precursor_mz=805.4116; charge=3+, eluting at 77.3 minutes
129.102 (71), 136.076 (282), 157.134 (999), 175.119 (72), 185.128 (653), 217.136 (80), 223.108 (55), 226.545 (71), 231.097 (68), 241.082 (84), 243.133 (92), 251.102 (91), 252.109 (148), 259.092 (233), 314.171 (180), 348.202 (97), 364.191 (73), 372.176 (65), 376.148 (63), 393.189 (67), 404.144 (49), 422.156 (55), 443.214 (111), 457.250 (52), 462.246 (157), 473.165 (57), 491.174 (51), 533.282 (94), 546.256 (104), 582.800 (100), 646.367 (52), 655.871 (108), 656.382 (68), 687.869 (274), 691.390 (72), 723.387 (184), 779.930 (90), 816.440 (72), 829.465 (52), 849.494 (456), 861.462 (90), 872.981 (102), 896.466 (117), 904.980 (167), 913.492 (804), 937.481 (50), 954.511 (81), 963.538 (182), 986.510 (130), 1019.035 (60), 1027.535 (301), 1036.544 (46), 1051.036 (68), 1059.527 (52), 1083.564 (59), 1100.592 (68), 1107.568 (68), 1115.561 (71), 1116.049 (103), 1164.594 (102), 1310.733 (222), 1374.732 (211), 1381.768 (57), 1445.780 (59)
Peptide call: ALEEYSYLAPLHNPPNIM[Oxidation]GIR - confident
Elemental formula: C109H168N28O32S; Error: +1.2 ppm; Matched intensity: 86%; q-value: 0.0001; Protein's organism: Fervidobacterium pennivorans; Precursor neutral mass: 2413.213 Da
Fragment matches:
129.102 71 none
136.076 282 immonium Y
157.134 999 a2
175.119 72 y1
185.128 653 b2
217.136 80 none
223.108 55 YS-CO internal
226.545 71 none
231.097 68 EE-CO internal
241.082 84 EE-H2O internal
243.133 92 LE internal
251.102 91 YS internal
252.109 148 HN internal
259.092 233 EE internal
314.171 180 b3
348.202 97 PLH internal
364.191 73 none
372.176 65 LEE internal
376.148 63 none
393.189 67 none
404.144 49 EEY-H2O internal
422.156 55 EEY internal
443.214 111 b4
457.250 52 y8++
462.246 157 PLHN internal
473.165 57 none
491.174 51 none
533.282 94 none
546.256 104 none
582.800 100 y10++
646.367 52 none
655.871 108 y12-CH4SO++
656.382 68 none
687.869 274 y12++
691.390 72 y13-CH4SO++
723.387 184 y13++
779.930 90 y14++
816.440 72 y7
829.465 52 y15-CH4SO++
849.494 456 y8-CH4SO
861.462 90 y15++
872.981 102 y16-CH4SO++
896.466 117 y8-NH3
904.980 167 y16++
913.492 804 y8
937.481 50 none
954.511 81 y17-CH4SO++
963.538 182 y9-CH4SO
986.510 130 y17++
1019.035 60 y18-CH4SO++
1027.535 301 y9
1036.544 46 none
1051.036 68 y18++
1059.527 52 none
1083.564 59 none
1100.592 68 y10-CH4SO
1107.568 68 none
1115.561 71 y19++
1116.049 103 none
1164.594 102 y10
1310.733 222 y12-CH4SO
1374.732 211 y12
1381.768 57 y13-CH4SO
1445.780 59 y13

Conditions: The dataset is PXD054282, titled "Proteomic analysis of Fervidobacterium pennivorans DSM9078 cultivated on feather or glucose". In terms of species, the sample is from Fervidobacterium pennivorans DSM 9078. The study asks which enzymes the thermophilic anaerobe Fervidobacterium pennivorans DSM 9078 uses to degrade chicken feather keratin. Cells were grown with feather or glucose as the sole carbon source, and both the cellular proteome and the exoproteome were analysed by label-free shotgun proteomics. Conditions of this sample: strain: DSM 9078; genome: CP003260. Peptides were generated by digestion with trypsin. What were the spectra measured on? Orbitrap Exploris 480.